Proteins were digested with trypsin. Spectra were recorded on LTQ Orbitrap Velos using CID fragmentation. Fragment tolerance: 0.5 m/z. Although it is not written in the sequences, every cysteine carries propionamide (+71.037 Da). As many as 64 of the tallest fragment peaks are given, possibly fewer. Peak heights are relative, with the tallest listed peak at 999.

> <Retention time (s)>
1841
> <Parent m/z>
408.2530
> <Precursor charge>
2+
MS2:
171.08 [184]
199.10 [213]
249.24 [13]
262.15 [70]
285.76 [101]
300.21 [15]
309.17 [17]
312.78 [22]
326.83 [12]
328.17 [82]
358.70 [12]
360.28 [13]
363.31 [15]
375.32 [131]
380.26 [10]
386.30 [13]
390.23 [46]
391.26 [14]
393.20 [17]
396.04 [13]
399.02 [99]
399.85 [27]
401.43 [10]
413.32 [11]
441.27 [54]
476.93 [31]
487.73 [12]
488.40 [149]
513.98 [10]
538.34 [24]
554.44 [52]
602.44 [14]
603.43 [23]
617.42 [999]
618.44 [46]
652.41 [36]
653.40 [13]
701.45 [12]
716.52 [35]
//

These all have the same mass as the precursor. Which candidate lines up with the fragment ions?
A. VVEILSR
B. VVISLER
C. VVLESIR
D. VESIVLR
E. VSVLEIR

Candidate A, VVEILSR. Looking at matched b and y ions, we get 11 for A, 6 for B, 7 for C, 2 for D and 4 for E.

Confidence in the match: confident, 98%
Fragment matches:
ion	m/z
a2	171.08
b2	199.10
y2	262.15
b3	328.17
y3	375.32
precursor-H2O^2+	399.02
b4	441.27
y4	488.40
b5	554.44
y5	617.42
y5 isotope	618.44
y6	716.52